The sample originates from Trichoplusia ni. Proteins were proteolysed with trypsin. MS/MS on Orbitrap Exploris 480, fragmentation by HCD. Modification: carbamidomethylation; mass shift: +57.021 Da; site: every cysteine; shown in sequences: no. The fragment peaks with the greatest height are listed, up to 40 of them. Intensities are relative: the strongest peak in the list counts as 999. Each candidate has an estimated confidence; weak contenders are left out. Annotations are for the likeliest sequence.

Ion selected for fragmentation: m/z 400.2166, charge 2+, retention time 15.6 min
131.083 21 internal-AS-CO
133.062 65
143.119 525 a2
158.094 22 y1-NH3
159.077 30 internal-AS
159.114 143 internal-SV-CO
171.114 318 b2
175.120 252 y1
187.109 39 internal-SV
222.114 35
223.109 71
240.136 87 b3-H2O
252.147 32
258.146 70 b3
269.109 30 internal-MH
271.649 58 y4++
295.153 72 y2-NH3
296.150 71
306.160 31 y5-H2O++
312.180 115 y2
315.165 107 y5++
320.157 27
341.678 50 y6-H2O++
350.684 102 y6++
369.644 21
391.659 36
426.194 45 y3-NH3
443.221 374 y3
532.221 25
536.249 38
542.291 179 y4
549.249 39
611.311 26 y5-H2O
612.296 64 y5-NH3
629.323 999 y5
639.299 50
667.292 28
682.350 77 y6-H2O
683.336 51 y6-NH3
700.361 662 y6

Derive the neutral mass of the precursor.
798.419 Da = 2 × (m/z − 1.00728).

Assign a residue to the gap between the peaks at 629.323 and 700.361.
Observed difference: 71.038. Matching residue: alanine (A). Residue mass: 71.037.

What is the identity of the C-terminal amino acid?
Residue: arginine (R).

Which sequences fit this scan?
VASVMHR
How sure: 99%

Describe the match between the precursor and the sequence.
Theory gives m/z 400.2158; the error is then +2.0 ppm.

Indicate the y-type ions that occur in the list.
y1, y2, y3, y4, y5 and y6.

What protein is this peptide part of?
calcium/calmodulin-dependent protein kinase (LOC113502491, A0A7E5WIA4), residues 281 to 287.

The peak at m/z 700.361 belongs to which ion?
The ion y6 gives the peak at m/z 700.361; it corresponds to the last 6 residues (ASVMHR), charge 1+.